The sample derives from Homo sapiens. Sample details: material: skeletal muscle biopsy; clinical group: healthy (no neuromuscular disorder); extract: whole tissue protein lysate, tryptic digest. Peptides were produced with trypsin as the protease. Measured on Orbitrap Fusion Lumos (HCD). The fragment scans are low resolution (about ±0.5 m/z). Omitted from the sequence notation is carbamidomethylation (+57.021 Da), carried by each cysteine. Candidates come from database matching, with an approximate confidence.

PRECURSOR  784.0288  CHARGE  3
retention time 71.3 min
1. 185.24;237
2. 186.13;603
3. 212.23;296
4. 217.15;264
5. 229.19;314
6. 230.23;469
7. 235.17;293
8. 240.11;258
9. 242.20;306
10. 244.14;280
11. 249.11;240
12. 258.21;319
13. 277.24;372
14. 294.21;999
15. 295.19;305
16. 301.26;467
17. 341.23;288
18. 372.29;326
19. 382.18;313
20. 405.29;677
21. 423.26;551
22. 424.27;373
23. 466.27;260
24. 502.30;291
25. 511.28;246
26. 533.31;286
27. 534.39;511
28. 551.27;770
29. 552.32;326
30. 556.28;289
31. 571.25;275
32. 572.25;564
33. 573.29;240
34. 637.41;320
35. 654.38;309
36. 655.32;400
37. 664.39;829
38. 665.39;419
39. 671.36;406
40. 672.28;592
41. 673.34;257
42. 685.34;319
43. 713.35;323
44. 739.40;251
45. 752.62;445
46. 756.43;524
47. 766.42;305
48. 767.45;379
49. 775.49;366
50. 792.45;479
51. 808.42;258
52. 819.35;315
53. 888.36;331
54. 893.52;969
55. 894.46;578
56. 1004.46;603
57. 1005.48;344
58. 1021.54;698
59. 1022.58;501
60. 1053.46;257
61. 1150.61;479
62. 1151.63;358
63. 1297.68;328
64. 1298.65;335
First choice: AGGAN[+0.9840]SNVFSM[+15.9949]FEQTQIQEFK - favoured, 65%; or AGGANSN[+0.9840]VFSM[+15.9949]FEQTQIQEFK - outside chance, 20%
These differ only in where the modification sits.
Source protein: Myosin regulatory light chain 2, ventricular/cardiac muscle isoform (MYL2, P10916)
Protein positions: 10-30
Organism: Homo sapiens
Measured neutral mass: 2349.065 Da
Peak labels (top candidate):
| m/z | ion |
|---|---|
| 186.13 | b3 |
| 212.23 | y3(2+) |
| 240.11 | b4-NH3 |
| 294.21 | y2 |
| 372.29 | b5 |
| 423.26 | y3 |
| 511.28 | y8(2+) |
| 533.31 | y4-H2O |
| 551.27 | y4 |
| 552.32 | y4 isotope |
| 556.28 | b7-NH3 |
| 664.39 | y5 |
| 672.28 | b8 |
| 673.34 | b8 isotope |
| 766.42 | y12(2+) |
| 792.45 | y6 |
| 819.35 | b9 |
| 893.52 | y7 |
| 894.46 | y7 isotope |
| 1021.54 | y8 |
| 1022.58 | y8 isotope |
| 1053.46 | b11 |
| 1150.61 | y9 |
| 1151.63 | y9 isotope |
| 1297.68 | y10 |
| 1298.65 | y10 isotope |